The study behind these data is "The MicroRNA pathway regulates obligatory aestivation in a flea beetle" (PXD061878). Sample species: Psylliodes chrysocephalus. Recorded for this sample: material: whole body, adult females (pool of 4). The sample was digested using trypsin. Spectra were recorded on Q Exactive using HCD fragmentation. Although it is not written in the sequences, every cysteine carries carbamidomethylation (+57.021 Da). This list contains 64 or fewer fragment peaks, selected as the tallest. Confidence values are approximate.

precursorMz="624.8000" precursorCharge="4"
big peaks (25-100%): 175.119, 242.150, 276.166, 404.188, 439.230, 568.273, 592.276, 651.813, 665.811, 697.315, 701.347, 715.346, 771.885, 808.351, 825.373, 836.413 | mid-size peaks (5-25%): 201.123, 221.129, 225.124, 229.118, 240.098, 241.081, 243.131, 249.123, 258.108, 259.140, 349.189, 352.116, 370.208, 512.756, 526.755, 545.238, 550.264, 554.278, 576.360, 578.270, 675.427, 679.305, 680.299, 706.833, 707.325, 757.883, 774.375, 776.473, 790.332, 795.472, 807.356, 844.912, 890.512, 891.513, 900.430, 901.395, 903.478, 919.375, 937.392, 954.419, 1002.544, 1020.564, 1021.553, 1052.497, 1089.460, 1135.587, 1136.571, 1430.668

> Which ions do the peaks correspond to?
715.346 b_11^2; 665.811 b_10^2; 568.273 y_4; 439.230 y_3; 697.315 y_5; 592.276 b_9^2; 242.150 b_2; 276.166 y_2; 175.119 y_1; 771.885 b_12^2; 825.373 y_6; 808.351 y_6-NH3; 836.413 b_13^2; 404.188 y_6-H2O^2; 679.305 y_5-H2O; 526.755 b_8^2; 550.264 y_4-H2O; 240.098 int(EQ-H2O); 259.140 y_2-NH3; 225.124 b_2-NH3; 370.208 b_3; 706.833 b_11-NH3^2; 258.108 int(EQ); 954.419 y_7; 1052.497 b_8; 900.430 b_14^2; 807.356 y_6-H2O; 937.392 y_7-NH3

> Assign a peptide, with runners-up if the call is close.
LQQFFNHHMFVLEQEEYTR
Conf.: very strong, 99%

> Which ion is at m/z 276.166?
Ion: y_2. m/z: 276.166. Corresponds to the last 2 residues (TR), charge 1+.

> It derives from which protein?
Myosin heavy chain, muscle (PSYICH_LOCUS1747, A0A9P0CEG7), residues 484 to 502.

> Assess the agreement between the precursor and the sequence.
Calculated m/z: 624.7996; error: +0.7 ppm.